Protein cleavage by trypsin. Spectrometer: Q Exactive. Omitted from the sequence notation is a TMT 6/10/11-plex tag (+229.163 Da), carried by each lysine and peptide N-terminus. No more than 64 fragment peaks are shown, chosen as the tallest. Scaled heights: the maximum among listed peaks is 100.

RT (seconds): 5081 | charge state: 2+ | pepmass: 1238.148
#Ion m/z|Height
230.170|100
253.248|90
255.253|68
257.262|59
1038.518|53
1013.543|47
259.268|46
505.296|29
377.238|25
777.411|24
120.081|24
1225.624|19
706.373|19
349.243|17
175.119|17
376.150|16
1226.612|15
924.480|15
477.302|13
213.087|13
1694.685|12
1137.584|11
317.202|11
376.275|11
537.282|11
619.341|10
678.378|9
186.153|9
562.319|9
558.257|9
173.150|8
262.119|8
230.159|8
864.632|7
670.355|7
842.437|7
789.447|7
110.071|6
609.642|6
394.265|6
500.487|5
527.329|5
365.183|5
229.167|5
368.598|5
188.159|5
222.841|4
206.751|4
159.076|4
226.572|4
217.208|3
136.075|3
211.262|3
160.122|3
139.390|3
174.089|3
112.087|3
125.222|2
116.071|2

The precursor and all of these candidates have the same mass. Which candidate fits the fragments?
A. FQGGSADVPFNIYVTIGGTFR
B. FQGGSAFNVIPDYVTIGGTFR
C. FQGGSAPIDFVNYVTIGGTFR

(B)
Series b and y, matched ions: 9 for A, 13 for B and 9 for C.

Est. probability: 0.99
Fragment assignments: R-NH3 immonium at 112.087 | F immonium at 120.081 | Y immonium at 136.075 | y1 at 175.119 | intact tag at 230.170 | a1 at 349.243 | internal PDY at 376.150 | b1 at 377.238 | a2 at 477.302 | b2 at 505.296 | y5 at 537.282 | b3 at 562.319 | b4 at 619.341 | a5 at 678.378 | b5 at 706.373 | b6 at 777.411 | b7 at 924.480 | y9 at 1013.543 | b8 at 1038.518 | b9 at 1137.584 | y11 at 1225.624